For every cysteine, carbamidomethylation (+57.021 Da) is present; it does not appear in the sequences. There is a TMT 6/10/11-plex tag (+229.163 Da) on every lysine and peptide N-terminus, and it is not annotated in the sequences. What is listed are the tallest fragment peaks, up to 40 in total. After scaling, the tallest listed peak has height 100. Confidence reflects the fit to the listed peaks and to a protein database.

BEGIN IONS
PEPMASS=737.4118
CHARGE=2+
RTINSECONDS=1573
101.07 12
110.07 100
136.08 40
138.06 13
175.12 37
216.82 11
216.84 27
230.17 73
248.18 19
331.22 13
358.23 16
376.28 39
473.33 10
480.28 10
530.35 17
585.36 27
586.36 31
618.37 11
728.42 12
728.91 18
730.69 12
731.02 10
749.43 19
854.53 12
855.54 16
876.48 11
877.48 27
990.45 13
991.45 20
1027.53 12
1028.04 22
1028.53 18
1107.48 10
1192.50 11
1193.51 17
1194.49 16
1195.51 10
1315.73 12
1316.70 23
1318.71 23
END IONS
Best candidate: TQGQYSGFK
Conf.: 0.60
Could also be: QIAALQRECR (prob. 0.10); something unlisted (prob. 0.30)
Different peptides fit this precursor.
Observed mass: 1472.809 Da
Fragment ions (top candidate): {"376.28": "y1", "331.22": "b1", "728.91": "precursor-NH3 2+", "101.07": "imm. Q", "136.08": "imm. Y", "230.17": "whole tag"}

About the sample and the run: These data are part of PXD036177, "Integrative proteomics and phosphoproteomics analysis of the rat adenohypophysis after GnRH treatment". Source species: Rattus norvegicus. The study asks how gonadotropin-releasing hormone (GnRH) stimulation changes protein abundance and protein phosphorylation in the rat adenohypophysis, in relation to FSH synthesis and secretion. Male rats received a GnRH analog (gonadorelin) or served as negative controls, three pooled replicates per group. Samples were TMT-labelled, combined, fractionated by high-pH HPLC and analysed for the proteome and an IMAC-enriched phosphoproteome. Conditions of this sample: material: adenohypophysis; multiplexed conditions: negative control and GnRH (gonadorelin) treated. enzyme=trypsin. MS/MS on Q Exactive HF, fragmentation by HCD.